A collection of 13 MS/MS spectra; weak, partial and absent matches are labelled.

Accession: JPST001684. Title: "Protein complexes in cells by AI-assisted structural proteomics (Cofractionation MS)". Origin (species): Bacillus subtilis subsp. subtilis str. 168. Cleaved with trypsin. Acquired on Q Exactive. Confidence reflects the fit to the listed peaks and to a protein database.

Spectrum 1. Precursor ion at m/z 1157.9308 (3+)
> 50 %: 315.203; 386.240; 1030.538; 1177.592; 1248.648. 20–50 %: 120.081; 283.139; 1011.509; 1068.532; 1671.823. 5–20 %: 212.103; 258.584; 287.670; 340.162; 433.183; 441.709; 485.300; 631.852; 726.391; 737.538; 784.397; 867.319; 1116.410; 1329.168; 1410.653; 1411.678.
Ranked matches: unknown

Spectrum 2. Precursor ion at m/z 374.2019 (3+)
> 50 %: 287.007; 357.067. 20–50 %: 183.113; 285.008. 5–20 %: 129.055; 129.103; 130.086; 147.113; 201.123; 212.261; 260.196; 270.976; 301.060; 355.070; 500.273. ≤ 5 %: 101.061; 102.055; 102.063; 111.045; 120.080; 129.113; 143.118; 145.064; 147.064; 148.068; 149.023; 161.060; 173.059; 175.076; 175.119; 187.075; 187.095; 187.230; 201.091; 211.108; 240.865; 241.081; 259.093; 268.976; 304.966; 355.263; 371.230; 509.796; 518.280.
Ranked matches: unidentified

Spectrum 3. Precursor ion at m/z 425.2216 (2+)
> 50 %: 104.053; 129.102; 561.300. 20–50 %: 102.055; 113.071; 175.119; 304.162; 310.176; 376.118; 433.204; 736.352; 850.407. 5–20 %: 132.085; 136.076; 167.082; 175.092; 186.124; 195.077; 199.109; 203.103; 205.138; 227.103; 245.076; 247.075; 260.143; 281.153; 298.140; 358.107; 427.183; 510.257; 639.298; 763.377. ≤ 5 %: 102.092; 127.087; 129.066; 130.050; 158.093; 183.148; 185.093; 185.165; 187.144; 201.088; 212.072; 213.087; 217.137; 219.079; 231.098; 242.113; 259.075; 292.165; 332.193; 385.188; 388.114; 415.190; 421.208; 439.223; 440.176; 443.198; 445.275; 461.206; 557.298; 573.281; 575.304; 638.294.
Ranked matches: {"IPEAEYK": 0.90}
Peaks accounted for: 102.055 is imm(E) | 129.102 is y1-H2O | 136.076 is imm(Y) | 183.148 is a2 | 292.165 is y2-H2O | 310.176 is y2 | 421.208 is y3-H2O | 439.223 is y3 | 510.257 is y4 | 639.298 is y5 | 736.352 is y6

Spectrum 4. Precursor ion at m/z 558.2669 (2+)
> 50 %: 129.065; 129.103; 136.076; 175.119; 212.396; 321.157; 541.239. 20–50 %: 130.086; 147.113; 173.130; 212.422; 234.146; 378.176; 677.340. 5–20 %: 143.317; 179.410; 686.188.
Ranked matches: no peptide assigned

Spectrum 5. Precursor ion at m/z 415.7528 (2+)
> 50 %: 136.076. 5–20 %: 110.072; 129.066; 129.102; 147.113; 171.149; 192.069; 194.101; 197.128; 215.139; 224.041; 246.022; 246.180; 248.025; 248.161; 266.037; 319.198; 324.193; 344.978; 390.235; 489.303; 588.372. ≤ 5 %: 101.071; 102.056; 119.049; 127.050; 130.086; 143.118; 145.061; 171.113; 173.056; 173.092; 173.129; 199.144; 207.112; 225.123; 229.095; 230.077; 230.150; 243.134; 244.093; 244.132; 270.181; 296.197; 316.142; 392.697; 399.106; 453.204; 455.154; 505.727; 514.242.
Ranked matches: {"EIVVAATK": 0.98}
Peaks accounted for: 102.056 is a1 | 129.102 is y1-H2O | 130.086 is y1-NH3 | 147.113 is y1 | 215.139 is a2 | 225.123 is b2-H2O | 230.150 is y2-H2O | 243.134 is b2 | 244.132 is internal AAT | 248.161 is y2 | 270.181 is internal VVA | 319.198 is y3 | 324.193 is b3-H2O | 390.235 is y4 | 489.303 is y5 | 588.372 is y6

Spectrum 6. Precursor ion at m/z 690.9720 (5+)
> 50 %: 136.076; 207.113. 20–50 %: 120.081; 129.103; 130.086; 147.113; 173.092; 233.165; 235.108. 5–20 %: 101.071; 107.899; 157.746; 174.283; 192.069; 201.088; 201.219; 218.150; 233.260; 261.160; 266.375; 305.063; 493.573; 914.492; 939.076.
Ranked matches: none found

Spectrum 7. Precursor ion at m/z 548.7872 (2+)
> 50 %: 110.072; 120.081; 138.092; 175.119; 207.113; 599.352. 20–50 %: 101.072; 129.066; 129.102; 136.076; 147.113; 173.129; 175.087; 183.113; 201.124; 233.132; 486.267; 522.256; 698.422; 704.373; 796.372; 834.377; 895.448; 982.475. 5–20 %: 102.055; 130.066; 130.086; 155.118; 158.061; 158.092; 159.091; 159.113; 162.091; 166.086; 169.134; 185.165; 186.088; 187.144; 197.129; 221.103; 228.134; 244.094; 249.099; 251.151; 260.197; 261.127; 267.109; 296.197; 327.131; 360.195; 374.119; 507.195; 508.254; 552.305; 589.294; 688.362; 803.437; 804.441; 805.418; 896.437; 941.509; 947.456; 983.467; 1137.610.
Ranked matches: none found

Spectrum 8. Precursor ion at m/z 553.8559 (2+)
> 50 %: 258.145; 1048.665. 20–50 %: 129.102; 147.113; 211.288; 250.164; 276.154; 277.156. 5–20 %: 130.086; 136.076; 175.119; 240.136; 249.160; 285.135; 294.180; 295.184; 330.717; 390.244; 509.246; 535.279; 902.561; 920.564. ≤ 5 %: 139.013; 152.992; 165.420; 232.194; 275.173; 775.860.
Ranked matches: unidentified

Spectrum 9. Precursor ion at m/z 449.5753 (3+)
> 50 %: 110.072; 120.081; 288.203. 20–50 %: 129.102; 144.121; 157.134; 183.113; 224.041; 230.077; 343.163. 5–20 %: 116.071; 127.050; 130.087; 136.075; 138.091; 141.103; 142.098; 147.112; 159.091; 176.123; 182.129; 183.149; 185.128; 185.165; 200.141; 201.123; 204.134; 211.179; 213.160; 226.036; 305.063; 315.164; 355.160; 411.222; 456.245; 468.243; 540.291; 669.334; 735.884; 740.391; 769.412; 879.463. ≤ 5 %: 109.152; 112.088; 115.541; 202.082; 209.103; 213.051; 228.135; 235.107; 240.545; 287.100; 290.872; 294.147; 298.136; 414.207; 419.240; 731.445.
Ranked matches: unidentified

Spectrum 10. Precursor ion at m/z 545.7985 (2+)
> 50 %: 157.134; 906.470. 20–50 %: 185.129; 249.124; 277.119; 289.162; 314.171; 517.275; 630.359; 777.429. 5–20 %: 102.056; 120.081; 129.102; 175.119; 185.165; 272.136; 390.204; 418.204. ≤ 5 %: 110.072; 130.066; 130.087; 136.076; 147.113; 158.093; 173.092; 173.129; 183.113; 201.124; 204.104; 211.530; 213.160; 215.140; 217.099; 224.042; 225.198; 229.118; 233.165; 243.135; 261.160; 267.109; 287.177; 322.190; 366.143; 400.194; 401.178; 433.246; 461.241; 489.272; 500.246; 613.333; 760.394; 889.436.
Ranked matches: unidentified

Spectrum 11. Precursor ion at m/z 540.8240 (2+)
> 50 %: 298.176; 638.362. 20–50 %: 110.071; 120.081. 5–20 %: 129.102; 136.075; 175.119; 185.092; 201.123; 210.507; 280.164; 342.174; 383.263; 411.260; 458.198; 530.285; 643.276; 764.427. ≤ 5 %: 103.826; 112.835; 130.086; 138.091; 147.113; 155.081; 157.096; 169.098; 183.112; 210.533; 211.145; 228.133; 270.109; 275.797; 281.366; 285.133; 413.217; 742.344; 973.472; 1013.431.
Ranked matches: no peptide assigned

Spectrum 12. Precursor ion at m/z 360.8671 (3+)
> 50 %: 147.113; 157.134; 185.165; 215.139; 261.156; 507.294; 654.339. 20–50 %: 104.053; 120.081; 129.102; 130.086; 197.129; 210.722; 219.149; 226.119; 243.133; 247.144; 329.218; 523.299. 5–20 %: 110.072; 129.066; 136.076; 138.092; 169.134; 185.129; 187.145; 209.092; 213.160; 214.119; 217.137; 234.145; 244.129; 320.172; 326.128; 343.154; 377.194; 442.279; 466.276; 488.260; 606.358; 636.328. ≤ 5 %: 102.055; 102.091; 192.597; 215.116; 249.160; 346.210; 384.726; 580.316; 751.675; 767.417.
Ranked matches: none found

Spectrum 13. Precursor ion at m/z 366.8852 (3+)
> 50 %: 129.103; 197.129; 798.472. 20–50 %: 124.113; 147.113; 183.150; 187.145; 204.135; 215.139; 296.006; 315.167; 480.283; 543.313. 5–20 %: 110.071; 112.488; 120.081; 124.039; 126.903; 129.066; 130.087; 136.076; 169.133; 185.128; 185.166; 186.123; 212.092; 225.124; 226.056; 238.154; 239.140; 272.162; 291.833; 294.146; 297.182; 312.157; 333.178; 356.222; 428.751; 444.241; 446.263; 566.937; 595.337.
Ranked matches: no peptide assigned